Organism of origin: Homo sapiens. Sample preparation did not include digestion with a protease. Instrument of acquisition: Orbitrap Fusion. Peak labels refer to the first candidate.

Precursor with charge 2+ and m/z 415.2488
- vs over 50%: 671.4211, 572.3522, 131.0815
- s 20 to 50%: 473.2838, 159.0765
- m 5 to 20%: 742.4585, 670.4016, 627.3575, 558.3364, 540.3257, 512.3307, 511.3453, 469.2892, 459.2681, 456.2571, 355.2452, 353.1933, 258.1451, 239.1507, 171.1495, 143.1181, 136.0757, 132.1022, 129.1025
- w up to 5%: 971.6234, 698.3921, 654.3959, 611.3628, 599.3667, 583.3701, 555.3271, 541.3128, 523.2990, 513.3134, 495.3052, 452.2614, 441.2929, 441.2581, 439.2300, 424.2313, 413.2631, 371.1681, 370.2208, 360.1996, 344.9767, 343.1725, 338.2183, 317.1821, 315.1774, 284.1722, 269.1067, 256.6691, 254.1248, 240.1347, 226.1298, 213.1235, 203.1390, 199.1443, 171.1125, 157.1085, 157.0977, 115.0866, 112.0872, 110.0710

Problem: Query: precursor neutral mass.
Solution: It is 828.483 Da, since (m/z − 1.00728) × 2 gives that value.

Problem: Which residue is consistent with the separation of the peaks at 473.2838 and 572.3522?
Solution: The interval measures 99.0684 and matches valine (V), residue mass 99.0684.

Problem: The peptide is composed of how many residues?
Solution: The peptide is 8 residues long.

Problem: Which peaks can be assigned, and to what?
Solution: 112.0872: imm(R-NH3), 131.0815: a2, 132.1022: y1, 143.1181: internal AV-CO, 159.0765: b2, 171.1125: internal AV, 171.1495: internal VV-CO, 199.1443: internal VV, 203.1390: y2, 240.1347: b3-H2O, 258.1451: b3, 317.1821: y3, 355.2452: internal VVR, 370.2208: internal VRN, 441.2581: internal VRNA, 456.2571: y4-NH3, 469.2892: internal VVRN, 473.2838: y4, 495.3052: b5-H2O, 513.3134: b5, 555.3271: y5-NH3, 572.3522: y5, 599.3667: a6, 627.3575: b6, 654.3959: y6-NH3, 670.4016: a7, 671.4211: y6, 698.3921: b7, 742.4585: y7

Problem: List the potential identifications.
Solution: SAVVRNAL (confidence 99%)

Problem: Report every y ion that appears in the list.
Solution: y1, y2, y3, y4, y5, y6 and y7.

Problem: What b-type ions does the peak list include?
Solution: b2, b3, b5, b6 and b7.

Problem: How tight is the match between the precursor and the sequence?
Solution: By calculation the m/z is 415.2482, which means an error of +1.6 ppm.